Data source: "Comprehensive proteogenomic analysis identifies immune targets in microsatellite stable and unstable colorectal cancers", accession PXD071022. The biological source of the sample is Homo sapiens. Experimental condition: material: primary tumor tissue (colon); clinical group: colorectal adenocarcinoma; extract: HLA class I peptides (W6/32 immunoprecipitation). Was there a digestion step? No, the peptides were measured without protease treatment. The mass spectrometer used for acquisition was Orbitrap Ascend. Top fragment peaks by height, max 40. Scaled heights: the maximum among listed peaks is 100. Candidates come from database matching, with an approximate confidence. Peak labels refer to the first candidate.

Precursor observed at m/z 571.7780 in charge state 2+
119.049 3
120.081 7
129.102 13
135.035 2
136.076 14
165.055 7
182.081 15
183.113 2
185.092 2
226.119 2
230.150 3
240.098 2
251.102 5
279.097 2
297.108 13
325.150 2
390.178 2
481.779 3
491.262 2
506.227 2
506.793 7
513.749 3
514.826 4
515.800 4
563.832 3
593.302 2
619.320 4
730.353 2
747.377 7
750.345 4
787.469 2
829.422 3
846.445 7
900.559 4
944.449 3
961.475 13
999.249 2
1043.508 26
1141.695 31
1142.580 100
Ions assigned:
y1 182.081
imm Y 136.076
y2 297.108
b8 961.475
b6 747.377
b7 846.445
imm F 120.081
b5 619.320
b2 230.150
b8-NH3 944.449
b7-NH3 829.422
int. NFQ 390.178
b6-NH3 730.353
y2-H2O 279.097
y4-H2O 506.227
b4 491.262
Candidate sequences:
#1 TKNFQQVDY (0.98)
PTMs: none; Chemical formula: C51H75N13O17; Theoretical neutral mass: 1141.5404 Da; Share of listed intensity explained: 29%; Bond coverage: 6 of 8; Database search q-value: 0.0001; Source protein: Nucleolysin TIAR (TIAL1, Q01085); Location: 282-290; Measured neutral mass: 1141.541 Da; Order taken from the database: T1-K2, N3-F4